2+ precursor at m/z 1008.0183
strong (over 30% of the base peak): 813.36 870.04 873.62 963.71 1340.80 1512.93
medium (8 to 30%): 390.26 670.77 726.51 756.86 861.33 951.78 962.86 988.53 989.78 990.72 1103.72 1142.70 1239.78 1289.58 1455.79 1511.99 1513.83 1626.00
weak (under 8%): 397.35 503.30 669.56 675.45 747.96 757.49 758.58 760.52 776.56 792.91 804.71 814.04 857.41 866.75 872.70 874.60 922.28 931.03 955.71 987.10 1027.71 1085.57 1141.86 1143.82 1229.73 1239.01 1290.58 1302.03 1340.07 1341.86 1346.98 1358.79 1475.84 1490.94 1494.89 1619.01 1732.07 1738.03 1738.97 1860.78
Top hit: LYLIGDTK(+8)DDFGGSQLEK(+8), probability 0.99
Modifications: a heavy SILAC label on K8 and a heavy SILAC label on K18 | Elemental formula: C77[13C]12H139N17[15N]4O31 | Explained intensity: 67% | Cleavages seen: 15 of 17 | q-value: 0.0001 | Protein's organism: Staphylococcus aureus | Order taken from the database: G13-S14, E17-K18
Peaks accounted for:
390.26  b3
397.35  y3
503.30  b4
669.56  y6
670.77  y12++
675.45  b6
726.51  y7
756.86  y14++
776.56  b7
813.36  y15++
861.33  y16-H2O++
870.04  y16++
873.62  y8
874.60  y8 M+1
951.78  y17++
988.53  y9
1027.71  b9
1085.57  y10-H2O
1103.72  y10
1142.70  b10
1143.82  b10 M+1
1239.78  y11
1289.58  b11
1290.58  b11 M+1
1340.80  y12
1341.86  y12 M+1
1346.98  b12
1455.79  y13
1490.94  b14
1494.89  y14-H2O
1512.93  y14
1513.83  y14 M+1
1619.01  b15
1626.00  y15
1732.07  b16
1738.97  y16

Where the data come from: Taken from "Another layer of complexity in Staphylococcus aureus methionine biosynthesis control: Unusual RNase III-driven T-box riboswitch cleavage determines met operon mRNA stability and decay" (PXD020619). The sample is from Staphylococcus aureus subsp. aureus str. Newman. Enzyme: trypsin. Fragmentation | CID. Low-resolution MS/MS; allow 0.5 m/z on fragment masses.